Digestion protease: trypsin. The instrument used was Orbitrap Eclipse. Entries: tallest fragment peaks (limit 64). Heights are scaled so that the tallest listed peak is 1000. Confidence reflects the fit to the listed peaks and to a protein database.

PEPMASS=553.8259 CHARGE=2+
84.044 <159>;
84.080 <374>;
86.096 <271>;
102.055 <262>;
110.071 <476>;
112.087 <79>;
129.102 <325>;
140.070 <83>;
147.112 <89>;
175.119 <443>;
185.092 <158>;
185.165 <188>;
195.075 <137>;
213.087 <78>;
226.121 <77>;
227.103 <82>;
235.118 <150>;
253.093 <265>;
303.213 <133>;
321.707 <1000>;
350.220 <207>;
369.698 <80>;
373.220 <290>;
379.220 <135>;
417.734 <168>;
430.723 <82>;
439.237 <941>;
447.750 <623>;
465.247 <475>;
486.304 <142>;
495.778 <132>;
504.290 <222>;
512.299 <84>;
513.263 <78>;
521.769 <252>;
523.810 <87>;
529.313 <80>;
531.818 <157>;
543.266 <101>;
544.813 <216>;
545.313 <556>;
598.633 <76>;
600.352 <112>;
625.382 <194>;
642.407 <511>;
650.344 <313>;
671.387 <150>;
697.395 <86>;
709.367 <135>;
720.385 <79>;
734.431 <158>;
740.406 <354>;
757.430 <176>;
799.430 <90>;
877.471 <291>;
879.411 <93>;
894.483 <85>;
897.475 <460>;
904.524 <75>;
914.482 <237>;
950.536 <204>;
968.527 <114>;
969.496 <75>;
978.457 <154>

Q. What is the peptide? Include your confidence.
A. VLHDLRPTR
Confidence: 99%

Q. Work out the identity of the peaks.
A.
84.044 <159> ?;
84.080 <374> ?;
86.096 <271> immonium L/I;
102.055 <262> ?;
110.071 <476> immonium H;
112.087 <79> immonium R-NH3;
129.102 <325> ?;
140.070 <83> ?;
147.112 <89> ?;
175.119 <443> y1;
185.092 <158> ?;
185.165 <188> a2;
195.075 <137> ?;
213.087 <78> ?;
226.121 <77> ?;
227.103 <82> ?;
235.118 <150> ?;
253.093 <265> int(HD);
303.213 <133> ?;
321.707 <1000> y5^2;
350.220 <207> b3;
369.698 <80> ?;
373.220 <290> y3;
379.220 <135> y6^2;
417.734 <168> ?;
430.723 <82> ?;
439.237 <941> y7-NH3^2;
447.750 <623> y7^2;
465.247 <475> b4;
486.304 <142> ?;
495.778 <132> y8-NH3^2;
504.290 <222> y8^2;
512.299 <84> y4-NH3;
513.263 <78> ?;
521.769 <252> ?;
523.810 <87> ?;
529.313 <80> ?;
531.818 <157> ?;
543.266 <101> ?;
544.813 <216> prec-H2O^2;
545.313 <556> prec-NH3^2;
598.633 <76> ?;
600.352 <112> ?;
625.382 <194> y5-NH3;
642.407 <511> y5;
650.344 <313> ?;
671.387 <150> ?;
697.395 <86> ?;
709.367 <135> ?;
720.385 <79> ?;
734.431 <158> b6;
740.406 <354> y6-NH3;
757.430 <176> y6;
799.430 <90> ?;
877.471 <291> y7-NH3;
879.411 <93> ?;
894.483 <85> y7;
897.475 <460> ?;
904.524 <75> ?;
914.482 <237> ?;
950.536 <204> ?;
968.527 <114> ?;
969.496 <75> ?;
978.457 <154> ?

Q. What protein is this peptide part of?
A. non-specific serine/threonine protein kinase (TGME49_313180, S8GC60), residues 825 to 833.

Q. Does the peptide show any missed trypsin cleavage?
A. Missed cleavages: none.